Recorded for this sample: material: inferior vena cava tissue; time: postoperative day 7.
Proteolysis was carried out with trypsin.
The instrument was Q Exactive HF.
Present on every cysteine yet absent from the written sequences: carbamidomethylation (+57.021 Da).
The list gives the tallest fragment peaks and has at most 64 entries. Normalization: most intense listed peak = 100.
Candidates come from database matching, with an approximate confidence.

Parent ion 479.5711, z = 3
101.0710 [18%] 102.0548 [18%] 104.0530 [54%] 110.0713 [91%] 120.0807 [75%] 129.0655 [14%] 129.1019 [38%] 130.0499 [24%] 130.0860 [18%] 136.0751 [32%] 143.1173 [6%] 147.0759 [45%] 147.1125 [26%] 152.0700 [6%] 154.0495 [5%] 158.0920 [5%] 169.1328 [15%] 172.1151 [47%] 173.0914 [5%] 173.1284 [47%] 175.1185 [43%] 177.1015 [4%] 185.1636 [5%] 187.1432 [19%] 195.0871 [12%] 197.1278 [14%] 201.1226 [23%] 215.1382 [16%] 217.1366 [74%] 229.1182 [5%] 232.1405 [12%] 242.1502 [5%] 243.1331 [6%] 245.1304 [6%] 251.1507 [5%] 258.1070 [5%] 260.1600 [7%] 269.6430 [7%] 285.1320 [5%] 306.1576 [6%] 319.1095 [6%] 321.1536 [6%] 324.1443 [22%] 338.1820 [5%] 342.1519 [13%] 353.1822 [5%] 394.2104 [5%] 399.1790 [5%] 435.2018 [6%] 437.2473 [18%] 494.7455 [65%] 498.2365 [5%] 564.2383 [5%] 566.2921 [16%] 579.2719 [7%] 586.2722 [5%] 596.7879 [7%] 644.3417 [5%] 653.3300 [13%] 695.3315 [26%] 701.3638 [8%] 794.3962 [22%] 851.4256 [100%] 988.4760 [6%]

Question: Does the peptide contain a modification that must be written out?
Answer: The answer is no.

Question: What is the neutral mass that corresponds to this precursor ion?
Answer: Neutral mass = 3 × (m/z − 1.00728) = 1435.691 Da.

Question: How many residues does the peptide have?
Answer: Residue count: 12.

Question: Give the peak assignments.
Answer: 175.1185 y1 | 338.1820 y2 | 437.2473 y3 | 566.2921 y4 | 695.3315 y5 | 794.3962 y6 | 851.4256 y7 | 988.4760 y8 | 494.7455 y8^2+ | 596.7879 y10^2+ | 653.3300 y11^2+ | 245.1304 b2 | 586.2722 b5 | 158.0920 y1-17 | 321.1536 y2-17 | 217.1366 a2 | 195.0871 int HG | 201.1226 int VE-28 | 229.1182 int VE | 285.1320 int FH | 342.1519 int GFH | 102.0548 immonium E | 104.0530 immonium M | 110.0713 immonium H | 120.0807 immonium F | 136.0751 immonium Y

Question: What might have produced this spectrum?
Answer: MLGFHGVEEVYR (99%)

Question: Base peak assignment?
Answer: You are looking at y7 at m/z 851.4256, which corresponds to the last 7 residues (GVEEVYR), charge 1+.